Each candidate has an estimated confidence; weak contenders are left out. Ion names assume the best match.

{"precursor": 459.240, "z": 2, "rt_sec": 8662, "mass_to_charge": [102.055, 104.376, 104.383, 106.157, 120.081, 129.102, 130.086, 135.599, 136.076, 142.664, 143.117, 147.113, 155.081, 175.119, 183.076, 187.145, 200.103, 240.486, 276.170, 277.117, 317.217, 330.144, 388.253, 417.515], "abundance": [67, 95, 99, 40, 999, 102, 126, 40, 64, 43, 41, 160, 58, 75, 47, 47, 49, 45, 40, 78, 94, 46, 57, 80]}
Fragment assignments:
y1 +K	147.113
y3 +GL	317.217
y4 +A	388.253
b2 +(pyro)-QA	183.076
b3 +F	330.144
y1-H2O	129.102
y1-NH3	130.086
a2	155.081
int AAG	200.103
int FE	277.117
immonium E	102.055
immonium F	120.081
ID: (pyro)-QAFEAAGLK
Confidence: almost certain
Alternatives: n/a
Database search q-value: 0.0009 | Neutral mass: 916.465 Da

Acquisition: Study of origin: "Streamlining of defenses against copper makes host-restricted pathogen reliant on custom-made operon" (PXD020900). This one is from Bordetella bronchiseptica. Conditions of this sample: material: cells; medium: Stainer-Scholte medium. Enzyme: trypsin. Acquisition instrument: Q Exactive.